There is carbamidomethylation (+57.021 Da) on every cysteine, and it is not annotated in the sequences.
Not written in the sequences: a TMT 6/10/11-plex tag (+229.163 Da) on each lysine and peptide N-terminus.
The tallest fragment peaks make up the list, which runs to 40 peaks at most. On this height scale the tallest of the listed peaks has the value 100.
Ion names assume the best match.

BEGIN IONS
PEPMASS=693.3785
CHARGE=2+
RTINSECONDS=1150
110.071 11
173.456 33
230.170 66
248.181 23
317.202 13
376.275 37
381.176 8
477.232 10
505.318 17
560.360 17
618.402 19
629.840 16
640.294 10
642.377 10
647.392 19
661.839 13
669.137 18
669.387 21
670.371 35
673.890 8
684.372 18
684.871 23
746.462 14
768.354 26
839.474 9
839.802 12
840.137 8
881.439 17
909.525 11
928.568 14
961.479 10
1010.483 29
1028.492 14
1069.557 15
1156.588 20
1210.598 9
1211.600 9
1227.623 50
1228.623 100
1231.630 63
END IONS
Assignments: 376.275 y(1) +K, 505.318 y(2) +E, 618.402 y(3) +L, 746.462 y(4) +Q, 909.525 y(5) +Y, 1069.557 y(6) +C, 317.202 b(1) +S, 477.232 b(2) +C, 640.294 b(3) +Y, 768.354 b(4) +Q, 881.439 b(5) +L, 1010.483 b(6) +E, 684.372 precursor-18(2+), 684.871 precursor-17(2+), 230.170 tag ion
Peptide: SCYQLEK, 99%
Mods: only the fixed ones; Chemical formula: C55[13C]8H102N12[15N]2O18S; Monoisotopic mass: 1384.7426 Da; Bond coverage: 6 of 6; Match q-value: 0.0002; Source protein: Leukemia inhibitory factor receptor (LIFR, P42702); Location: 89-95; Measured neutral mass: 1384.742 Da; Order not fixed by the main ion series: none

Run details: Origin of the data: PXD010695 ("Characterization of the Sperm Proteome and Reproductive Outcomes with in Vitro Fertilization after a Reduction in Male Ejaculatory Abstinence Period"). The analysed material came from Homo sapiens. Sample conditions: material: sperm from semen; clinical group: normal. Protein cleavage by trypsin. Fragment spectra were generated by HCD and measured on Orbitrap Fusion.